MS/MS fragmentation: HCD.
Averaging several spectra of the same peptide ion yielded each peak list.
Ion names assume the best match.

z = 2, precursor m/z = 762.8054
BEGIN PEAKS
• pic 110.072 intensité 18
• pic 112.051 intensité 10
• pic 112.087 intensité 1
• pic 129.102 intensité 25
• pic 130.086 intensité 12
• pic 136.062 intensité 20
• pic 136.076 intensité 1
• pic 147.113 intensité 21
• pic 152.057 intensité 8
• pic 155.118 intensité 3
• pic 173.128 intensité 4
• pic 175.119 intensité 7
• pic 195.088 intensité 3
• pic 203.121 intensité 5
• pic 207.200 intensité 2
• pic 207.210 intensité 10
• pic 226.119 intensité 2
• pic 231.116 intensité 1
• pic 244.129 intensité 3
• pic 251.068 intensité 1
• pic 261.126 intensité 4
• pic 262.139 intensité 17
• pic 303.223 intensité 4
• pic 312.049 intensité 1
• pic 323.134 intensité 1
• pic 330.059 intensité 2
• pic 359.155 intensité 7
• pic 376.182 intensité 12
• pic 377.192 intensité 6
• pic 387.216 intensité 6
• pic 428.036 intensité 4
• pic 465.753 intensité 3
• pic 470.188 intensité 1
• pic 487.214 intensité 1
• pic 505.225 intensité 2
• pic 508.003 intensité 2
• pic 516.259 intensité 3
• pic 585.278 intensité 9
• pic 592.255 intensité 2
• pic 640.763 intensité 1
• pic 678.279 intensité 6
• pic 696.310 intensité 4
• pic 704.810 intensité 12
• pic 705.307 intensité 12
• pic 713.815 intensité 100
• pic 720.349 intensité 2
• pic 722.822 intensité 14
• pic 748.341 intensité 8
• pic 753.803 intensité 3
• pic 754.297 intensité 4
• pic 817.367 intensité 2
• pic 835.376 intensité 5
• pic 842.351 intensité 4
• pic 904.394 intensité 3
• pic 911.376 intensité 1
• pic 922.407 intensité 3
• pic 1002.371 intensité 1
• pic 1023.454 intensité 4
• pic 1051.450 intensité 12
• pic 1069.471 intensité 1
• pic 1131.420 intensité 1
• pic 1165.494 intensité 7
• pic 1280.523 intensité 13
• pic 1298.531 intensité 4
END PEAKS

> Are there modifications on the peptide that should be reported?
Yes, the following: phosphorylation on S5.

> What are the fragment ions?
147.113 y1+, 262.139 y2+, 376.182 y3+, 505.225 y4+, 592.255 y5+, 842.351 y7+, 231.116 b2+, 387.216 b3+, 516.259 b4+, 129.102 y1-H2O+, 130.086 y1-NH3+, 244.129 y2-H2O+, 359.155 y3-NH3+, 487.214 y4-H2O+, 911.376 y8-H3PO4+, 585.278 b5-H3PO4+, 748.341 b6-H3PO4+, 835.376 b7-H3PO4+, 922.407 b8-H3PO4+, 1002.371 b8-H2O+, 1051.450 b9-H3PO4+, 1131.420 b9-H2O+, 1165.494 b10-H3PO4+, 1280.523 b11-H3PO4+, 640.763 b11-H3PO4++, 203.121 a2+, 713.815 precursor-H3PO4++, 753.803 precursor-H2O++, 754.297 precursor-NH3++, 112.087 immonium R-NH3, 136.076 immonium Y, 377.192 y3+ iso1

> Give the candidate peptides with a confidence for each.
VMRES(+79.97)YSSENDK
Estimated probability: 98%

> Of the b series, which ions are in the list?
b2, b3 and b4.

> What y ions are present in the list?
y1, y2, y3, y4, y5 and y7.

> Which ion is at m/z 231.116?
mz=231.116; ion=b2+; description=the first 2 residues (VM), charge 1+